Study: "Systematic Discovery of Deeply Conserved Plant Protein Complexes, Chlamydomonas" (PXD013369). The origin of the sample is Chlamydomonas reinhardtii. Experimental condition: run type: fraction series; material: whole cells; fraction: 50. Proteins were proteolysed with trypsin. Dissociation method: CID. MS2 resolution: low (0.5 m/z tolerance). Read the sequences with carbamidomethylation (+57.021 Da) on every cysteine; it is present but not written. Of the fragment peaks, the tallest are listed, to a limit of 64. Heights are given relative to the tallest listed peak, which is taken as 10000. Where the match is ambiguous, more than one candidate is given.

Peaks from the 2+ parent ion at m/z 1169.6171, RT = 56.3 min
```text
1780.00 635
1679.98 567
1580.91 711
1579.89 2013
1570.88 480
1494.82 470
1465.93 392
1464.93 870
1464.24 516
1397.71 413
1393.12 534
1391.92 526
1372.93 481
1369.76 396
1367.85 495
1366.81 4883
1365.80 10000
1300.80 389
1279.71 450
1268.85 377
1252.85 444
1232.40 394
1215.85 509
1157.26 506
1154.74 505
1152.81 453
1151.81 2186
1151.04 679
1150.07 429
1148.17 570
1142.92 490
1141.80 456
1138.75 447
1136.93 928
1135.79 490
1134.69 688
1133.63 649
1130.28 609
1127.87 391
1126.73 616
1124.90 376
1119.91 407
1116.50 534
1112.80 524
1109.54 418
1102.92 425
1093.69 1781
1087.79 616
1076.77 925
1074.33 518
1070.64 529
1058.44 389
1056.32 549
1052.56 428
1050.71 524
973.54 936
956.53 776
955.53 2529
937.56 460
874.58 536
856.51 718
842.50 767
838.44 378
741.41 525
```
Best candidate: CGEVLTVDVPPEVSGIDLTPLK
Conf.: strong, 90%
Mods: only the fixed ones
Molecular formula: C103H172N24O35S
Calculated monoisotopic mass: 2337.2138 Da
Share of listed intensity explained: 49%
Cleavages seen: 5 of 21
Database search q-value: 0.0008
Order not fixed by the main ion series: C1-L5, T6-V7, P11-K22
Matched peaks:
```text
1780.00 635 = y17
1679.98 567 = none
1580.91 711 = y15 isotope
1579.89 2013 = y15
1570.88 480 = none
1494.82 470 = none
1465.93 392 = y14 isotope
1464.93 870 = y14
1464.24 516 = none
1397.71 413 = none
1393.12 534 = none
1391.92 526 = none
1372.93 481 = none
1369.76 396 = none
1367.85 495 = none
1366.81 4883 = y13 isotope
1365.80 10000 = y13
1300.80 389 = none
1279.71 450 = none
1268.85 377 = none
1252.85 444 = none
1232.40 394 = none
1215.85 509 = none
1157.26 506 = none
1154.74 505 = y11-NH3
1152.81 453 = none
1151.81 2186 = none
1151.04 679 = none
1150.07 429 = none
1148.17 570 = none
1142.92 490 = none
1141.80 456 = none
1138.75 447 = none
1136.93 928 = none
1135.79 490 = none
1134.69 688 = none
1133.63 649 = none
1130.28 609 = none
1127.87 391 = none
1126.73 616 = none
1124.90 376 = none
1119.91 407 = none
1116.50 534 = none
1112.80 524 = none
1109.54 418 = none
1102.92 425 = none
1093.69 1781 = none
1087.79 616 = none
1076.77 925 = none
1074.33 518 = none
1070.64 529 = b10
1058.44 389 = none
1056.32 549 = none
1052.56 428 = b10-H2O
1050.71 524 = none
973.54 936 = b9
956.53 776 = b9-H2O isotope
955.53 2529 = b9-H2O
937.56 460 = none
874.58 536 = b8
856.51 718 = none
842.50 767 = none
838.44 378 = y8-H2O
741.41 525 = b7-H2O
```